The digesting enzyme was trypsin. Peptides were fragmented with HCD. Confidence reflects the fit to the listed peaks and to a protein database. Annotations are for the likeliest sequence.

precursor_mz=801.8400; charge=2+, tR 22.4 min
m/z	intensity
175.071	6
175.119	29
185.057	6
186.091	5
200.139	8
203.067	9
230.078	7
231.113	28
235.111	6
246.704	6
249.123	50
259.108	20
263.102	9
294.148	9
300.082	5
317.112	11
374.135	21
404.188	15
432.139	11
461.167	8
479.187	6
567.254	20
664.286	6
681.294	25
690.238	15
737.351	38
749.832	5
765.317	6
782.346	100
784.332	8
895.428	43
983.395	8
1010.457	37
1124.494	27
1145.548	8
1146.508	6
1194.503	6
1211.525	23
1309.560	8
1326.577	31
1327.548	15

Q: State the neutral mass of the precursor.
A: 1601.665 Da; that is (m/z − 1.00728) times 2.

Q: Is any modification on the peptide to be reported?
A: No modification to report.

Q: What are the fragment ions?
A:
782.346,y6+
249.123,a2+
895.428,y7+
1010.457,y8+
1326.577,y11+
175.119,y1+
1124.494,y9+
681.294,y5+
1211.525,y10+
374.135,b3-H2O+
567.254,y4+
259.108,b2-H2O+
404.188,y3+
690.238,b6-H2O+
317.112,int(DSN)
432.139,int(DSND)
203.067,int(DS)
263.102,int(FD)
461.167,b4-H2O+
230.078,int(ND)
175.071,int(DS-CO)
185.057,int(DS-H2O)
765.317,y6-NH3+
1194.503,y10-NH3+

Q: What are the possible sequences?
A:
#1 EFDSNDITNYNDR, 99%

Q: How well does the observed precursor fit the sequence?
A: Calc. m/z 801.8370, error +3.8 ppm.

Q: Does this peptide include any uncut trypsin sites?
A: Missed cleavages: none.

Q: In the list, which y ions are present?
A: y1, y3, y4, y5, y6, y7, y8, y9, y10 and y11.